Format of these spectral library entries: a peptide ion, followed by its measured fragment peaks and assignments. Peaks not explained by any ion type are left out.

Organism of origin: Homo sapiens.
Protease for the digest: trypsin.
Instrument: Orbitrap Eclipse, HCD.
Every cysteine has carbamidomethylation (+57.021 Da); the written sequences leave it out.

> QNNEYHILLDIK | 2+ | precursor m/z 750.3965
110.0715	12	Imm-H
129.1026	20	y1-H2O
130.0862	29	y1-NH3
147.1130	49	y1
225.0990	12	b2-H2O
226.0835	22	b2-NH3
227.1747	11	internal IL
244.0952	8	internal NE
260.1975	100	y2
301.1314	10	internal YH
340.1264	22	b3-NH3
342.2042	14	internal LLD
375.2253	27	y3
384.6611	12	b6-H2O²⁺
414.2152	11	internal YHI
430.1731	12	internal EYH
468.1851	14	b4-H2O
469.1709	35	b4-NH3
488.3120	24	y4
498.2390	13	b8-NH3²⁺
601.3930	32	y5
611.7952	12	b10-H2O²⁺
612.2958	37	b10-NH3²⁺
714.4746	18	y6
741.8932	55	prec-NH3²⁺
768.3036	11	b6-H2O
769.2956	58	b6-NH3
786.3207	14	b6
851.5368	23	y7
882.3824	42	b7-NH3
899.3964	12	b7
995.4647	22	b8-NH3
1223.5811	34	b10-NH3
Confidence in the match: 99%

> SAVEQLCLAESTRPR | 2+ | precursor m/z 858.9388
175.1192	45	y1
258.1471	48	b3
272.1724	59	y2
387.1910	27	b4
616.3540	53	y5
665.8501	63	y11²⁺
728.3804	37	y6-NH3
799.4132	57	y7-NH3
816.4410	40	y7
849.9301	67	prec-H2O²⁺
850.4321	100	prec-NH3²⁺
912.4835	47	y8-NH3
1072.5133	67	y9-NH3
1089.5531	35	y9
Confidence in the match: 99%

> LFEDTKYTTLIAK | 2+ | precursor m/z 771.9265
120.0808	54	Imm-F
129.1024	89	y1-H2O
130.0863	26	y1-NH3
136.0762	18	Imm-Y
147.1132	39	y1
200.1404	10	y2-H2O
218.1505	68	y2
230.1512	8	internal TK
233.1655	100	a2
261.1611	42	b2
277.1189	15	internal FE
331.2349	20	y3
444.3186	16	y4
606.2833	15	b5
632.8425	11	y11-H2O²⁺
641.8559	15	y11²⁺
646.4140	20	y6
715.3857	27	y12²⁺
809.4819	58	y7
998.4963	10	b8
1038.6260	13	y9
1099.5339	12	b9
1153.6532	13	y10
Confidence in the match: 99%

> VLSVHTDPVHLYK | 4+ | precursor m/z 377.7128
110.0711	100	Imm-H
129.1020	27	y1-H2O
130.0863	17	y1-NH3
136.0755	28	Imm-Y
147.1129	36	y1
185.1647	35	a2
280.6631	12	y4²⁺
306.1564	15	internal SVH-H2O
310.1774	42	y2
324.1659	13	internal SVH
334.1880	21	internal PVH
354.1434	28	internal HTD
423.2632	23	y3
447.2744	12	internal PVHL
542.3124	11	y4-H2O
555.2945	12	y9²⁺
560.3246	26	y4
756.4466	25	y6
972.5175	14	y8
Confidence in the match: 99%